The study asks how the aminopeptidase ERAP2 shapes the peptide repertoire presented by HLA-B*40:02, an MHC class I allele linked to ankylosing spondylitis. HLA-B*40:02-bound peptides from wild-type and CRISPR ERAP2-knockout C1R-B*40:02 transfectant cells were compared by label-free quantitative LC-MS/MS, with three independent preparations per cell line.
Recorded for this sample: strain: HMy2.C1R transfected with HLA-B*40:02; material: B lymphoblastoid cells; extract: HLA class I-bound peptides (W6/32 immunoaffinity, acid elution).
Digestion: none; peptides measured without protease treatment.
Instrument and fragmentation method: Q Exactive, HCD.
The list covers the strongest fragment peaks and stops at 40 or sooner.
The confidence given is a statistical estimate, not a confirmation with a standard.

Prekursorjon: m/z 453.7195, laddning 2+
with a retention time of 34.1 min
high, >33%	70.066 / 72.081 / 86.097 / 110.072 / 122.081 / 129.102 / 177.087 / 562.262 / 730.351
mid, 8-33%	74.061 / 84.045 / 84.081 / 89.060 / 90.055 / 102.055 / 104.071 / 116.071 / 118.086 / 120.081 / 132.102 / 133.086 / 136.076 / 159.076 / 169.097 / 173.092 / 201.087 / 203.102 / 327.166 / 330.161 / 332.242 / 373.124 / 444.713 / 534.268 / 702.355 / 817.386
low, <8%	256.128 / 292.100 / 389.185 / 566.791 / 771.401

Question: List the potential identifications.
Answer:
  REFEPASA (probable)

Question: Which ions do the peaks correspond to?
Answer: 70.07 [immonium P], 84.05 [immonium E-H2O], 90.06 [y1], 102.06 [immonium E], 120.08 [immonium F], 159.08 [y2-H2O], 169.10 [internal PA], 177.09 [y2], 256.13 [internal PAS], 327.17 [y4-H2O], 330.16 [b5(2+)], 444.71 [prec-H2O(2+)], 534.27 [a4], 562.26 [b4], 702.36 [a6], 730.35 [b6], 817.39 [b7]

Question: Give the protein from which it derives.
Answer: Ubiquitin carboxyl-terminal hydrolase 39 (USP39, Q53GS9), residues 52 to 59.

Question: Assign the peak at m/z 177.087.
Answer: m/z 177.087: y2, the last 2 residues (SA), charge 1+.

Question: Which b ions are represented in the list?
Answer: b4, b5, b6 and b7.